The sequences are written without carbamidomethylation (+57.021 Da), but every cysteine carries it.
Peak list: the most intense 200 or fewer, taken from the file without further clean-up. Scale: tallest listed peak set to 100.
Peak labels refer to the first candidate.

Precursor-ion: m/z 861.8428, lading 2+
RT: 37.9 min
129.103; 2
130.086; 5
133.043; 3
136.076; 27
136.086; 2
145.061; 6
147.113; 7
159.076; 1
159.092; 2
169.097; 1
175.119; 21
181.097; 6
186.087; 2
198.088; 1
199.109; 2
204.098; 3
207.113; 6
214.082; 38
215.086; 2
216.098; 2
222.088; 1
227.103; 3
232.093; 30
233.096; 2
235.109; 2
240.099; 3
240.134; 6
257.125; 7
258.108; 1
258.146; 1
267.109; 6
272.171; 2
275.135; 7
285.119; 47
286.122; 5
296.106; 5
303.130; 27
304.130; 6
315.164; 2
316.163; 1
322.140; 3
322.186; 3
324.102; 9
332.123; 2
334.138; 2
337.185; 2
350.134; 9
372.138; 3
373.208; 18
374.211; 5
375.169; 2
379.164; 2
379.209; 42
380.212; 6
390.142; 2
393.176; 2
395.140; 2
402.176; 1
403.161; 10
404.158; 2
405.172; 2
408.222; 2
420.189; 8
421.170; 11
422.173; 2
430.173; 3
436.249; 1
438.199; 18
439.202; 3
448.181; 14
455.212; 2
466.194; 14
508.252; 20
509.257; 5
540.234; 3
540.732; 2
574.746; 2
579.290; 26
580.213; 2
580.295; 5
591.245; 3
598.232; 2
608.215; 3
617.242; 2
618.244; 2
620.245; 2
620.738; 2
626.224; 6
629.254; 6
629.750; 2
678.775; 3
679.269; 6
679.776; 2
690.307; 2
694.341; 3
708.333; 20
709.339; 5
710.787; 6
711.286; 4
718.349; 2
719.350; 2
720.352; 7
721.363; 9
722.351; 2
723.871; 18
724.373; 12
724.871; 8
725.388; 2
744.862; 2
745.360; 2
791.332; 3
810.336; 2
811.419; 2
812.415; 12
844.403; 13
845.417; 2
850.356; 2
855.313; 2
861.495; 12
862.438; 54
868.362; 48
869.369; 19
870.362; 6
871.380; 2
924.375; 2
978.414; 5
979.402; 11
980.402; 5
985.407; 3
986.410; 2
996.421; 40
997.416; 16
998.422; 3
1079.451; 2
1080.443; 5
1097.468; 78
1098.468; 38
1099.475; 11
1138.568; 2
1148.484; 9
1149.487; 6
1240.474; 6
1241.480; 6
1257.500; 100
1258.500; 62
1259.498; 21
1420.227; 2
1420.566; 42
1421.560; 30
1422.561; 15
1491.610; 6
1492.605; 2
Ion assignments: 175.119 [y1 +R] | 322.186 [y2 +F] | 379.209 [y3 +G] | 508.252 [y4 +E] | 579.290 [y5 +A] | 708.333 [y6 +E] | 868.362 [y7 +C] | 996.421 [y8 +Q] | 1097.468 [y9 +T] | 1257.500 [y10 +C] | 629.254 [y10++] | 1420.566 [y11 +Y] | 710.787 [y11++] | 1491.610 [y12 +A] | 145.061 [b2 +SG] | 232.093 [b3 +S] | 303.130 [b4 +A] | 466.194 [b5 +Y] | 626.224 [b6 +C] | 850.356 [y7-H2O] | 978.414 [y8-H2O] | 979.402 [y8-NH3] | 1079.451 [y9-H2O] | 1080.443 [y9-NH3] | 540.234 [y9-H2O++] | 1240.474 [y10-NH3] | 620.245 [y10-H2O++] | 620.738 [y10-NH3++] | 214.082 [b3-H2O] | 285.119 [b4-H2O] | 448.181 [b5-H2O] | 608.215 [b6-H2O] | 204.098 [a3] | 275.135 [a4] | 438.199 [a5] | 598.232 [a6] | 159.076 [internal SA] | 198.088 [internal GSA-H2O] | 207.113 [internal AY-CO] | 216.098 [internal GSA] | 235.109 [internal AY] | 240.099 [internal AEG-H2O] | 258.108 [internal AEG] | 296.106 [internal YC-CO] | 304.130 [internal SAY-H2O] | 322.140 [internal SAY] | 324.102 [internal YC] | 334.138 [internal EGF] | 379.164 [internal GSAY] | 390.142 [internal CTQ] | 395.140 [internal AYC] | 133.043 [Imm-C(cam)] | 136.076 [Imm-Y] | 215.086 [b3-H2O M+1] | 233.096 [b3 M+1] | 286.122 [b4-H2O M+1] | 380.212 [y3 M+1] | 439.202 [a5 M+1] | 509.257 [y4 M+1] | 540.732 [y9-H2O++ M+1] | 580.295 [y5 M+1] | 629.750 [y10++ M+1] | 709.339 [y6 M+1] | 711.286 [y11++ M+1] | 869.369 [y7 M+1] | 980.402 [y8-NH3 M+1] | 997.416 [y8 M+1] | 998.422 [y8 M+2] | 1098.468 [y9 M+1] | 1099.475 [y9 M+2] | 1241.480 [y10-NH3 M+1] | 1258.500 [y10 M+1] | 1259.498 [y10 M+2] | 1421.560 [y11 M+1] | 1422.561 [y11 M+2] | 1492.605 [y12 M+1]
Candidate peptides:
1. SGSAYCTQCEAEGFR (0.99)
PTMs: only the fixed ones
Precursor mass error: -3.7 ppm
Bond coverage: 13 of 14
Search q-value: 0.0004
Neutral mass: 1721.671 Da
Order taken from the database: S1-G2

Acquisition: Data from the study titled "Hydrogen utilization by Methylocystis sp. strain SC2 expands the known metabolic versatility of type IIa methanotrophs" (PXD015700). The sample was prepared from Methylocystis hydrogenophila. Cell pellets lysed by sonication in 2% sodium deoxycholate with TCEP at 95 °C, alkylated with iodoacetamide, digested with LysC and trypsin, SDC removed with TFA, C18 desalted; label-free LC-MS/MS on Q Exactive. The proteins were cleaved with trypsin. What were the spectra measured on? Q Exactive.